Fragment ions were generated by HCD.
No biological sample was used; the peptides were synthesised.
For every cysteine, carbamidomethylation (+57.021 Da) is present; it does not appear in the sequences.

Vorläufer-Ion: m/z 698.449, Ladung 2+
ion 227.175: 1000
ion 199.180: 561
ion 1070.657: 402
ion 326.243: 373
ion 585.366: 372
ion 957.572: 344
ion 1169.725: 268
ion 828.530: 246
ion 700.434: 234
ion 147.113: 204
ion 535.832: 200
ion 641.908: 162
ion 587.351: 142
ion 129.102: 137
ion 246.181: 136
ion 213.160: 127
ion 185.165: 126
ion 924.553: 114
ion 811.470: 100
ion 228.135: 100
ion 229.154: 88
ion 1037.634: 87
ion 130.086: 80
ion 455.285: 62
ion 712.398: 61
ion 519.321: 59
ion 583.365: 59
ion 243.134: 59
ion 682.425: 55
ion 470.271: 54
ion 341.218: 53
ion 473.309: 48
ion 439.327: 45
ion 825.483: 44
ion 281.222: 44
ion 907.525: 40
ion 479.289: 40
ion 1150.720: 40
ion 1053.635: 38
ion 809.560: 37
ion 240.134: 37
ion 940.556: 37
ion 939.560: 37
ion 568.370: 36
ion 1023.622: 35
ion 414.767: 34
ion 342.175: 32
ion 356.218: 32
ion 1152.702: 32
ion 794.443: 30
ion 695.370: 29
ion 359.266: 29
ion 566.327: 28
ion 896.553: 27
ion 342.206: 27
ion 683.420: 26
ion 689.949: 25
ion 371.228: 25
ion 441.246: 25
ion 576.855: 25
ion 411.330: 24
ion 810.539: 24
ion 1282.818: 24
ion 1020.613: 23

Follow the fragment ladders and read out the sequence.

Neutral mass 1394.883 Da (precursor m/z 698.449, 2+).

y ions read from the C-terminal end; the starting point is water plus a proton (19.018):
y1 147.113: +128.095 = K
y2 246.181: +99.068 = V
y3 359.266: +113.085 = L/I
y4 473.309: +114.043 = N
y5 587.351: +114.042 = N
y6 700.434: +113.083 = L/I
y7 828.530: +128.096 = K
y8 957.572: +129.042 = E
y9 1070.657: +113.085 = L/I
y10 1169.725: +99.068 = V
y11 1282.818: +113.093 = L/I
How far from the last y ion to MH+? 113.07 = L/I

b ions read from the N-terminal end; the starting point is a proton (1.007):
b2 227.175: +226.168 = possibly L/I + L/I
b3 326.243: +99.068 = V
b4 439.327: +113.084 = L/I
b5 568.370: +129.043 = E
b 1037.634: +469.264 = a gap (residues unknown)
b 1150.720: +113.086 = L/I
Taking water and the last b ion from MH+ leaves 227.16 = perhaps K + V (order unknown)

The matched peptide reads ILVLEKLNNLVK and has a calculated mass of 1394.886 Da. Note that the steps do not separate L from I.

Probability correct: 99%
Peak assignments:
129.102,y1-H2O+
130.086,y1-NH3+
147.113,y1+
185.165,internal LV-CO
199.180,a2+
213.160,internal LV
227.175,b2+
228.135,internal LN
229.154,y2-NH3+
243.134,internal LE
246.181,y2+
326.243,b3+
342.175,internal LNN
342.206,y6-NH3++
359.266,y3+
371.228,internal LEK
411.330,a4+
414.767,y7++
439.327,b4+
441.246,internal NNLV
455.285,internal LVLE
470.271,internal KLNN
473.309,y4+
479.289,y8++
519.321,b9++
535.832,y9++
568.370,b5+
576.855,y10-NH3++
585.366,y10++
587.351,y5+
641.908,y11++
700.434,y6+
828.530,y7+
939.560,y8-H2O+
940.556,y8-H2O+ isotope
957.572,y8+
1020.613,b9-NH3+
1037.634,b9+
1053.635,y9-NH3+
1070.657,y9+
1150.720,b10+
1152.702,y10-NH3+
1169.725,y10+
1282.818,y11+